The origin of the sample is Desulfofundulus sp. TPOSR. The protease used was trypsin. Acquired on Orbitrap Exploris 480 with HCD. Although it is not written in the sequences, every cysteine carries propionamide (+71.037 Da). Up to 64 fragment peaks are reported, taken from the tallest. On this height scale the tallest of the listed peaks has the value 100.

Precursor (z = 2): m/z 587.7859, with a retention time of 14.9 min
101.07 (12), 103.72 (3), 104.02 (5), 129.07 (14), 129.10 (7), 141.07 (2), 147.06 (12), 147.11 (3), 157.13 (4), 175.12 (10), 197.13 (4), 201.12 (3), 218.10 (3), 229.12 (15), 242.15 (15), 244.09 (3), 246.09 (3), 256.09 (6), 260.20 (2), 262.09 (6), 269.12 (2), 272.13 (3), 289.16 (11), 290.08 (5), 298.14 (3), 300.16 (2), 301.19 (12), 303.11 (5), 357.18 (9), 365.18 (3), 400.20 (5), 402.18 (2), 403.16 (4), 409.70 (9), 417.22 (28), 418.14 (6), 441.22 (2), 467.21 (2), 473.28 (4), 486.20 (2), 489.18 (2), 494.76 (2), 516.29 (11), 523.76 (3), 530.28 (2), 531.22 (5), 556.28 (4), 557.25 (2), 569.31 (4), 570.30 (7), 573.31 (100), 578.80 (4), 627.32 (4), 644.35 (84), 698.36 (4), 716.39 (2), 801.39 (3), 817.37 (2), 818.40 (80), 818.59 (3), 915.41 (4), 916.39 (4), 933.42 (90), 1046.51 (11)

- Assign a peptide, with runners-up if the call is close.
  {"GALDCAGVQNR": "99%"}

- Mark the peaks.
  573.31,y5
933.42,y8
644.35,y6
818.40,y7
417.22,y3
242.15,b3
229.12,internal-LD
129.07,b2
101.07,a2
516.29,y4
289.16,y2
1046.51,y9
175.12,y1
357.18,b4
409.70,y7++
418.14,internal-DCAG
262.09,internal-DC-CO
400.20,y3-NH3
303.11,internal-CAG
531.22,b5
290.08,internal-DC
916.39,y8-NH3
627.32,y6-NH3
915.41,y8-H2O
403.16,internal-LDC
556.28,y5-NH3
201.12,internal-LD-CO
272.13,y2-NH3
246.09,internal-CA
218.10,internal-CA-CO
523.76,y9++
300.16,internal-ALD
467.21,y8++
402.18,internal-CAGV

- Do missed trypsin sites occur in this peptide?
  No missed cleavages.

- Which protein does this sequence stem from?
  Small ribosomal subunit protein uS12 (rpsL, A0A1M6LZD3, Desulfofundulus thermosubterraneus), residues 100 to 110.